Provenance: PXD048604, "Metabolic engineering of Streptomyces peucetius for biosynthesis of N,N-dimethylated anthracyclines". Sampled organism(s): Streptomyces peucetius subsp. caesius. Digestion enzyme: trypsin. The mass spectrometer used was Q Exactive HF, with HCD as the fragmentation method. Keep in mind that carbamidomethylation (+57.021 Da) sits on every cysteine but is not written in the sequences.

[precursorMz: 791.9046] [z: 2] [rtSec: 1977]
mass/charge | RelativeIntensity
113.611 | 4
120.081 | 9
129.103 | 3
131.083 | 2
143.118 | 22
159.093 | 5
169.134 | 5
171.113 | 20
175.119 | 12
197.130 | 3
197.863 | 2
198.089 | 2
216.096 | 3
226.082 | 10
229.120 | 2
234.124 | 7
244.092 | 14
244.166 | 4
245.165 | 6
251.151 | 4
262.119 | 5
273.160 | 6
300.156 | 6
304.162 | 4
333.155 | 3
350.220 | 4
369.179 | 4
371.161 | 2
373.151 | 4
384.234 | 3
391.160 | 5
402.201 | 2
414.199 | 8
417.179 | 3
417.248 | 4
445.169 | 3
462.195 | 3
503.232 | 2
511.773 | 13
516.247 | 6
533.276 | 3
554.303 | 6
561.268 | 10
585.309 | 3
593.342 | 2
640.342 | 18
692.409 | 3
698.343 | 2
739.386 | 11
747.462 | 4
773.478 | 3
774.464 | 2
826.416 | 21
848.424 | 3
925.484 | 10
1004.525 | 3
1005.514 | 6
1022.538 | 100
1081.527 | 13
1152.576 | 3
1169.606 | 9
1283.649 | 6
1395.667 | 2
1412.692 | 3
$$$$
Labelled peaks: 120.081 -> immonium F | 143.118 -> a2 | 169.134 -> int. PV-CO | 171.113 -> b2 | 175.119 -> y1 | 197.130 -> int. PV | 216.096 -> int. EN-CO | 226.082 -> int. EN-H2O | 229.120 -> int. VE | 234.124 -> int. NF-CO | 244.092 -> int. EN | 251.151 -> int. HL | 262.119 -> int. NF | 300.156 -> b3 | 304.162 -> y2 | 373.151 -> int. ENF-H2O | 391.160 -> int. ENF | 414.199 -> b4 | 417.248 -> y3 | 511.773 -> y9++ | 533.276 -> a5 | 554.303 -> y4 | 561.268 -> b5 | 585.309 -> y10++ | 698.343 -> y12-NH3++ | 739.386 -> y6 | 826.416 -> y7 | 925.484 -> y8 | 1004.525 -> y9-H2O | 1005.514 -> y9-NH3 | 1022.538 -> y9 | 1152.576 -> y10-NH3 | 1169.606 -> y10 | 1283.649 -> y11 | 1395.667 -> y12-NH3 | 1412.692 -> y12
Best hit: AVENFPVSGQHLER
Posterior probability: 0.99
Mods: none
Formula: C69H107N21O22
Calculated mass: 1581.7900 Da
Backbone bonds with an ion: 11 of 13
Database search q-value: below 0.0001
Order not fixed by the main ion series: A1-V2, G9-Q10